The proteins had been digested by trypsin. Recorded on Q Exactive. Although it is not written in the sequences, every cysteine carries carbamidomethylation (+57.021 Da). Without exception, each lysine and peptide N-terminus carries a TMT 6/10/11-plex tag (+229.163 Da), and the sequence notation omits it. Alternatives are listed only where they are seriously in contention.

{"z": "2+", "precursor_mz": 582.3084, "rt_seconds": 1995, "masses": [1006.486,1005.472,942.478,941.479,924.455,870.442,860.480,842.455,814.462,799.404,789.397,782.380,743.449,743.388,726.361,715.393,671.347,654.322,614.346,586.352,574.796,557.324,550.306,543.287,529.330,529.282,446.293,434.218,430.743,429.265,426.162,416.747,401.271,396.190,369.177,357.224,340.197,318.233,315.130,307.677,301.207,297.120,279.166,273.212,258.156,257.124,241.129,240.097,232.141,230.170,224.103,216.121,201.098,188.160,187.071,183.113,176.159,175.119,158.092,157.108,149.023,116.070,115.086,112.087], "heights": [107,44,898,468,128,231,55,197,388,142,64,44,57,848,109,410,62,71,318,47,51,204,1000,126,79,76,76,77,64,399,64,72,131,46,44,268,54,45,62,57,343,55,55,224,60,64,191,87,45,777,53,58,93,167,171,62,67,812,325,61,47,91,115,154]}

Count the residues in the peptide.
The peptide has 8 residues.

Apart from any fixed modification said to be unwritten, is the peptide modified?
Yes. Reportable: oxidation on M7.

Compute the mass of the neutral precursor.
(m/z − 1.00728) × 2 = 1162.602 Da.

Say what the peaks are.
{"175.119": "y1 +R", "301.207": "b1 +A", "429.265": "b2 +Q", "557.324": "b3 +Q", "614.346": "b4 +G", "743.388": "b5 +E", "842.455": "b6 +V", "157.108": "y1-18", "158.092": "y1-17", "258.156": "y2-64", "357.224": "y3-64", "543.287": "y5-64", "671.347": "y6-64", "799.404": "y7-64", "726.361": "b5-17", "273.212": "a1", "401.271": "a2", "529.330": "a3", "586.352": "a4", "715.393": "a5", "814.462": "a6", "550.306": "p-64(2+)", "297.120": "QGE-18 internal", "315.130": "QGE internal", "112.087": "R-17 immonium", "230.170": "tag ion"}

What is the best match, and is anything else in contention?
1. AQQGEVM[+15.9949]R - very high